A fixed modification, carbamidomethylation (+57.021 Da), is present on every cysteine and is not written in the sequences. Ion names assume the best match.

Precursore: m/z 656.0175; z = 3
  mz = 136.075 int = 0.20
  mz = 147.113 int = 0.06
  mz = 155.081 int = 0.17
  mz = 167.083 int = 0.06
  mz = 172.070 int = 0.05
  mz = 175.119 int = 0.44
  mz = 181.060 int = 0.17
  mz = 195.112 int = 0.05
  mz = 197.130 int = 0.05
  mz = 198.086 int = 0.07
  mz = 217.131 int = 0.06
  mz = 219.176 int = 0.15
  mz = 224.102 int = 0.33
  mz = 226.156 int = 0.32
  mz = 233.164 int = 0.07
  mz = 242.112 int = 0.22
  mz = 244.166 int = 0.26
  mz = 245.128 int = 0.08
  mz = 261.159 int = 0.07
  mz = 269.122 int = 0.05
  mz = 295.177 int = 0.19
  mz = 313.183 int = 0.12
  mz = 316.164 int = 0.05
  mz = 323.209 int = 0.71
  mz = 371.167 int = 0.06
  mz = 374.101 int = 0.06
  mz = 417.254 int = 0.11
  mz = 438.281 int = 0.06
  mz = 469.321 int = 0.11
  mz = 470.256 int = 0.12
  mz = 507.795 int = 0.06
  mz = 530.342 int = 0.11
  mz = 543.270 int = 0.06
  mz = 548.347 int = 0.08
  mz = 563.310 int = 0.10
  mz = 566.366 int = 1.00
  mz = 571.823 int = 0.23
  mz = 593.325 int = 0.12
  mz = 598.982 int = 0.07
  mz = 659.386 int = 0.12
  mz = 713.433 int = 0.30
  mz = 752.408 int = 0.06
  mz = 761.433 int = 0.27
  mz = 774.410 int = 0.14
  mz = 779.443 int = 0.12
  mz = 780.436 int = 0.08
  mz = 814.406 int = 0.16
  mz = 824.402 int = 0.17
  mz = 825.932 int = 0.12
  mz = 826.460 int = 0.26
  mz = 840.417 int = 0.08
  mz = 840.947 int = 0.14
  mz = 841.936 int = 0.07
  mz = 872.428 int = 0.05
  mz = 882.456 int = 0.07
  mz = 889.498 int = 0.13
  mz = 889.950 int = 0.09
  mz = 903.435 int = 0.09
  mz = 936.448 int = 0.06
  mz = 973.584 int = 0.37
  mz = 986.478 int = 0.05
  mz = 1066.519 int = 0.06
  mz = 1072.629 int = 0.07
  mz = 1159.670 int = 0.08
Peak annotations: 175.119 [y1] | 761.433 [y7] | 507.795 [y9^2+] | 571.823 [y10^2+] | 172.070 [b2] | 269.122 [b3] | 824.402 [b8] | 563.310 [y10-NH3^2+] | 840.947 [y15-NH3^2+]
Match: GNPGNIRDQPRPAFSAIR 90%
PTMs: none | Formula: C84H136N30O25 | Protein: Complement C1q subcomponent subunit A (C1qa, P98086)

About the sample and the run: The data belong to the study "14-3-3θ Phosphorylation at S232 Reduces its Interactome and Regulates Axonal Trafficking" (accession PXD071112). organism=Mus musculus. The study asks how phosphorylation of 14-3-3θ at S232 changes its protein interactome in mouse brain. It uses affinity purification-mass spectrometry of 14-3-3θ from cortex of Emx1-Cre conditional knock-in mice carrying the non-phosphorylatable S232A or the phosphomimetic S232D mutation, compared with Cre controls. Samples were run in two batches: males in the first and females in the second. Sample details: material: cerebral cortex; genotype: 14-3-3θ S232A knock-in; sex: male; time: 3 months of age; extract: anti-14-3-3θ immunoprecipitation. The sample was digested using trypsin. Spectra were acquired by HCD fragmentation; the instrument was LTQ Orbitrap Velos.